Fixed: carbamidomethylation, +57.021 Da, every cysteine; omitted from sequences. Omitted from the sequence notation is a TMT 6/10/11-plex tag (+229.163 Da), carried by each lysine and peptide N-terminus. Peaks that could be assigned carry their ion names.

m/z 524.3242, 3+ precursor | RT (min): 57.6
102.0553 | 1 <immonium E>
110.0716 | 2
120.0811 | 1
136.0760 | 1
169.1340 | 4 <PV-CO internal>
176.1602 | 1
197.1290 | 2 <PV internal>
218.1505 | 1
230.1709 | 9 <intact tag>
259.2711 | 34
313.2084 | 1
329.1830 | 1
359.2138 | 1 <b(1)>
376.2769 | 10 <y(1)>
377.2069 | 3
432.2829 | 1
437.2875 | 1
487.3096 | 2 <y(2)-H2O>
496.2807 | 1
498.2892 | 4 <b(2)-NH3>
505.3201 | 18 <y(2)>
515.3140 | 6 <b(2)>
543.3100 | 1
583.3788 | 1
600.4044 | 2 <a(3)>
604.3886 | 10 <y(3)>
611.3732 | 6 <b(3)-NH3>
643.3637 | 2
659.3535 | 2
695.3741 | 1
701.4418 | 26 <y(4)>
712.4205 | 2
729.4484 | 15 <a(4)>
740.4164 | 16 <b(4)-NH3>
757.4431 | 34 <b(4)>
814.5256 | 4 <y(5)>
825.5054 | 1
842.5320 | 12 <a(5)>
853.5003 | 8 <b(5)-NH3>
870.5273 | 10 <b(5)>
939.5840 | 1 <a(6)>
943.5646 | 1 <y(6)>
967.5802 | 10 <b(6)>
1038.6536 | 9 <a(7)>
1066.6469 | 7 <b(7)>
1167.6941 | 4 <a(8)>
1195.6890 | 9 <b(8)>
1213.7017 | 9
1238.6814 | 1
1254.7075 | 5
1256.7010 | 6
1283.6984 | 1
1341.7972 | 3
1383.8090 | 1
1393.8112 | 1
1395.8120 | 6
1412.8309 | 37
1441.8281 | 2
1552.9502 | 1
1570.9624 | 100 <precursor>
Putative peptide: ERLELPVEK (almost certain)
Mods: only the fixed ones | Elemental formula: C65[13C]8H125N15[15N]2O20 | Monoisotopic mass: 1569.9496 Da | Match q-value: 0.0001 | From protein: Beta-ketoacyl-[acyl-carrier-protein] synthase III 1 (fabHA, O34746) | Position in protein: 249-257 | Observed mass: 1569.951 Da | Order not fixed by the main ion series: none

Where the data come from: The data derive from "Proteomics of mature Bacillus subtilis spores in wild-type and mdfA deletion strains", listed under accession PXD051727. Origin (species): Bacillus subtilis PY79. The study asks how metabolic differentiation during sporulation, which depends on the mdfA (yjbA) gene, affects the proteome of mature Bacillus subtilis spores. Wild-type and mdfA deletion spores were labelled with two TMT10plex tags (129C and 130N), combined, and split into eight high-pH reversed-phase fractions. Sample details: strain: PY79; material: mature spores; extract: high pH reversed-phase peptide fraction; fraction: 3. The sample was digested using trypsin. Source instrument: Orbitrap Fusion.